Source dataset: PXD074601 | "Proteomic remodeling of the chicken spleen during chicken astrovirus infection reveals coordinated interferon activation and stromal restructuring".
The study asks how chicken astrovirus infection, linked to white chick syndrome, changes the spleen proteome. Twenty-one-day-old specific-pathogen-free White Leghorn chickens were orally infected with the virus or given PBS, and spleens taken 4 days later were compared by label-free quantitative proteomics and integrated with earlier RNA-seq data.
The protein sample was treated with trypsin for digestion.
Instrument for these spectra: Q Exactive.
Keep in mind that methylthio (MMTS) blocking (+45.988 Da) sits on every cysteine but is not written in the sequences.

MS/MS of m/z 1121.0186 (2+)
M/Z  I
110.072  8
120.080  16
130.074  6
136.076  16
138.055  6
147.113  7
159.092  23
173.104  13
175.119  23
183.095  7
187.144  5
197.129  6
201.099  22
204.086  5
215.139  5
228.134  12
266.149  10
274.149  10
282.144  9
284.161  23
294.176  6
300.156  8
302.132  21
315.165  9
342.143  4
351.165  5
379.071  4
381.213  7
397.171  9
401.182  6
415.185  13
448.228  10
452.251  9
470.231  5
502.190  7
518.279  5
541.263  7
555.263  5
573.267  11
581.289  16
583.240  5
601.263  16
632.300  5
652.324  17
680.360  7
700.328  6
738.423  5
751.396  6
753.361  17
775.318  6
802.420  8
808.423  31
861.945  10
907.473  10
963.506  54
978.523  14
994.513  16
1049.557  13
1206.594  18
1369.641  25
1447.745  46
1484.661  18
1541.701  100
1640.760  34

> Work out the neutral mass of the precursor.
Using (m/z − 1.00728) × 2, the mass is 2240.023 Da.

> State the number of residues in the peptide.
The peptide has 19 residues.

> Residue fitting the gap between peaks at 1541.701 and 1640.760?
The gap amounts to 99.059; the matching residue is valine (V) at residue mass 99.068.

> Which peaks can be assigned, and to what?
immonium F = 120.080, immonium Y = 136.076, immonium W = 159.092, y1 = 175.119, b3-H2O = 282.144, b3 = 300.156, b4-H2O = 397.171, int VDW = 401.182, b4 = 415.185, y3 = 448.228, a5 = 573.267, b5-H2O = 583.240, b5 = 601.263, y5 = 652.324, b6 = 700.328, y6 = 753.361, y8 = 963.506, y10 = 1206.594, y11 = 1369.641, y12 = 1484.661, y13 = 1541.701, y14 = 1640.760

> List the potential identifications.
#1 EAVDWVGDYNEPLTGFSWR: 99%
Likely co-fragmented peptide: LTSLNCDPTEAAAVGAVEASFK (2+, m/z 1120.53): y1 = 147.113, b2 = 215.139, y3 = 381.213, y4 = 452.251, y5 = 581.289, y6 = 680.360, y7 = 751.396, y8 = 808.423, y10 = 978.523, y11 = 1049.557, y15 = 1447.745